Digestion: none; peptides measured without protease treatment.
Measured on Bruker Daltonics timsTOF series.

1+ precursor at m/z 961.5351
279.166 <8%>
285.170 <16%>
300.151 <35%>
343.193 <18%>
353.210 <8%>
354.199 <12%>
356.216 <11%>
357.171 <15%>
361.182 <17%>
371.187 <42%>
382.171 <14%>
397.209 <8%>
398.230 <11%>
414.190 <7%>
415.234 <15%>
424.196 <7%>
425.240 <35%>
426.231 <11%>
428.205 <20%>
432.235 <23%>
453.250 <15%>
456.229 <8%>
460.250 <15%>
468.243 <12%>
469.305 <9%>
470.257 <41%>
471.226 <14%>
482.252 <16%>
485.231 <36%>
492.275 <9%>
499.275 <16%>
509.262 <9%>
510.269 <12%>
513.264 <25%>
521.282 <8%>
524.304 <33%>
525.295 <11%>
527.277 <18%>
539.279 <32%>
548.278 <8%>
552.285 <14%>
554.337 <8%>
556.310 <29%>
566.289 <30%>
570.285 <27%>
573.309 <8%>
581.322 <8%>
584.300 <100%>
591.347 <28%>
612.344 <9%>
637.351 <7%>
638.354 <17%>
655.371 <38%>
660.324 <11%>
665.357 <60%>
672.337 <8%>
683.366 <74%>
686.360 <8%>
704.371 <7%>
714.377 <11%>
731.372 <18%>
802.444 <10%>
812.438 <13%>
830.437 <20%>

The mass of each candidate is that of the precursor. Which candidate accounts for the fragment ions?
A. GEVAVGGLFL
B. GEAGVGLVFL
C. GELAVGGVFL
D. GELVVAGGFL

The answer is C, GELAVGGVFL.

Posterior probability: 0.99
Marked peaks: y2 = 279.17, b3 = 300.15, a4 = 343.19, internal GGVF = 361.18, b4 = 371.19, b5 = 470.26, y5 = 492.28, a6 = 499.28, b6-H2O = 509.26, b6 = 527.28, a7 = 556.31, b7-H2O = 566.29, b7 = 584.30, y6 = 591.35, a8 = 655.37, b8-H2O = 665.36, b8 = 683.37, a9 = 802.44, b9-H2O = 812.44, b9 = 830.44